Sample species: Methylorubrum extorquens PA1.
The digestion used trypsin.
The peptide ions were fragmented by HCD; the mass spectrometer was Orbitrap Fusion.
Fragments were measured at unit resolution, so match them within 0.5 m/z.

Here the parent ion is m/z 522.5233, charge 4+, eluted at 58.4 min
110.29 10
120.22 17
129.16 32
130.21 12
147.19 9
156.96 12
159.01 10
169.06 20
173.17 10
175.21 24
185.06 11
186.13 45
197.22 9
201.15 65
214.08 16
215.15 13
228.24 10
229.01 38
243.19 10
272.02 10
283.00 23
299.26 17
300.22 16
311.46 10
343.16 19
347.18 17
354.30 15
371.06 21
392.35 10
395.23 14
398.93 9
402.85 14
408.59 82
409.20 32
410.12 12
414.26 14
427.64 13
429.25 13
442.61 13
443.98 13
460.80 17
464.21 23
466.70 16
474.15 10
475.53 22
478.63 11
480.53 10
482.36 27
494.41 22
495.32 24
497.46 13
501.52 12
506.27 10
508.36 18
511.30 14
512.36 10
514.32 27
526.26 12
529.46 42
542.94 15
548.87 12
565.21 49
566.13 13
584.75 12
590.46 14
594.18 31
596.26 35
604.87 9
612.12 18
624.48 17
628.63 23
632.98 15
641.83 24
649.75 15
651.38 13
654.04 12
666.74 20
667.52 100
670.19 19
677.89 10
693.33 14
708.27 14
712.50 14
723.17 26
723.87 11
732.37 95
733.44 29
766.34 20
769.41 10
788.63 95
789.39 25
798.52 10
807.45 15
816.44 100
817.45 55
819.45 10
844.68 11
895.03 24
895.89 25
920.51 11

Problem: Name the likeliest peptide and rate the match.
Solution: LGQNVIEFEHLNKAFGDR
ID confidence: firm, 99%

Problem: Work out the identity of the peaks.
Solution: y1 = 175.21 | y3 = 347.18 | y5 = 565.21 | y6 = 693.33 | y7 = 807.45 | y8 = 920.51 | y9^2+ = 529.46 | y10^2+ = 594.18 | y11^2+ = 667.52 | y13^2+ = 788.63 | y15^2+ = 895.03 | b3 = 299.26 | y4 or b5-H2O = 494.41 | immonium F = 120.22 | y5 13C = 566.13

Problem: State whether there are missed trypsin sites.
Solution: 1 altogether: after K13.

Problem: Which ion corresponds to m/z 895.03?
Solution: Assignment for m/z 895.03: y15^2+, i.e. the last 15 residues (NVIEFEHLNKAFGDR), charge 2+.

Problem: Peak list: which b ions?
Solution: b3.